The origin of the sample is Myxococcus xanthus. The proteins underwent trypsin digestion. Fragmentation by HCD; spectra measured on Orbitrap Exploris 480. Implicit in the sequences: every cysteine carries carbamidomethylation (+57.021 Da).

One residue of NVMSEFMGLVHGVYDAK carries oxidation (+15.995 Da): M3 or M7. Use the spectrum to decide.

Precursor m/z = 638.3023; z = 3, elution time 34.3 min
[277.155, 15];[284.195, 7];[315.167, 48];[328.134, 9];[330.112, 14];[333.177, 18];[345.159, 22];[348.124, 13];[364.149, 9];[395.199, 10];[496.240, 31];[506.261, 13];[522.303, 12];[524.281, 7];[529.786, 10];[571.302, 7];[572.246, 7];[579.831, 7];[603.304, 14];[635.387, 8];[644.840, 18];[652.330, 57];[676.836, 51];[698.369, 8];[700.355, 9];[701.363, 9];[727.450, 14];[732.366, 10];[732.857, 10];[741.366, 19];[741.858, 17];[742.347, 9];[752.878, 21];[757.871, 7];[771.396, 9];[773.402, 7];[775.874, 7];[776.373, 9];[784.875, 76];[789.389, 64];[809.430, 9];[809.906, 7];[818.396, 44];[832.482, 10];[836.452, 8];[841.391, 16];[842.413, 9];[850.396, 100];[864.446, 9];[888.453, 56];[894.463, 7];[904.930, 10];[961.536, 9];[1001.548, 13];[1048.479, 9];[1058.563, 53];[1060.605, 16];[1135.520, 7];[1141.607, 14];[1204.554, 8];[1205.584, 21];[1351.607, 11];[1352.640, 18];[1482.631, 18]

With the modification at M7, the peptide reads NVMSEFM(+15.99)GLVHGVYDAK. Judged by b3+ at 345.159, y12++ at 676.836 and y14++ at 784.875, the fit is to M7 and not to M3.

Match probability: 99%
Fragment annotation:
- y3-H2O+, 315.167
- b3-NH3+, 328.134
- internal MSE-H2O, 330.112
- y3+, 333.177
- b3+, 345.159
- internal MSE, 348.124
- internal SEF, 364.149
- y7++, 395.199
- y4+, 496.240
- y10++, 529.786
- y11-CH4SO++, 571.302
- y11++, 603.304
- y12-CH4SO++, 644.840
- y6+, 652.330
- y12++, 676.836
- y14-CH4SO++, 752.878
- y14-H2O++, 775.874
- y14-H2O++ isotope, 776.373
- y14++, 784.875
- y7+, 789.389
- y15-CH4SO++, 818.396
- y15-H2O++, 841.391
- y15++, 850.396
- y8+, 888.453
- y9+, 1001.548
- y10+, 1058.563
- y11-CH4SO+, 1141.607